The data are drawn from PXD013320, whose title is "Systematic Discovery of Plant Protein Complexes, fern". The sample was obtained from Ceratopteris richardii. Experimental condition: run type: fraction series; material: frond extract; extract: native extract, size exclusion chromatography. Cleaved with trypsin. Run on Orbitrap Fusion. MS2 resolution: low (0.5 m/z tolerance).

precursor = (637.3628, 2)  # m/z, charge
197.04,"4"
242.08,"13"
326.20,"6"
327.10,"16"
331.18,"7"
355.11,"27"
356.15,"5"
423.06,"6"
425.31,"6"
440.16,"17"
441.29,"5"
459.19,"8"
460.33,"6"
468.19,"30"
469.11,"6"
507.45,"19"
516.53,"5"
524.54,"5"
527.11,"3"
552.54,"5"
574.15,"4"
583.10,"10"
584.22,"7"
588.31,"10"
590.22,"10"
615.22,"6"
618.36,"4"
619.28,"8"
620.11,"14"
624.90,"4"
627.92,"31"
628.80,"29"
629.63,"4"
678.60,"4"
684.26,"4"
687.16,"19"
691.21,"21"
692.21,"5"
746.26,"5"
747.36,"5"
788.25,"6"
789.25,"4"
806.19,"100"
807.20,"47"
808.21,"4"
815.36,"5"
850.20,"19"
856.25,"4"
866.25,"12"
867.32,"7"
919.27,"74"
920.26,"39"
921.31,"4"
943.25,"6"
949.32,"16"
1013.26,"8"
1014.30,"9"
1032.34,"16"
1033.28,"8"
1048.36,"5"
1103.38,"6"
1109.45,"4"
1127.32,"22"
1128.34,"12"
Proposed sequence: LGALLDTMQALK (confidence 99%)
Elemental formula: C56H100N14O17S
Measured neutral mass: 1272.711 Da
Stretches of unproven order: L1-G2
Identified fragments: 242.08 b3 or y2-H2O, 327.10 a4, 331.18 y3, 355.11 b4, 356.15 b4 iso1, 440.16 a5, 459.19 y4, 468.19 b5, 469.11 b5 iso1, 583.10 b6, 590.22 y5, 627.92 prec-H2O^2, 684.26 b7, 691.21 y6, 692.21 y6 iso1, 788.25 y7-H2O, 806.19 y7, 807.20 y7 iso1, 815.36 b8, 919.27 y8, 920.26 y8 iso1, 943.25 b9, 1014.30 b10, 1032.34 y9, 1033.28 y9 iso1, 1103.38 y10, 1109.45 b11-H2O, 1127.32 b11, 1128.34 b11 iso1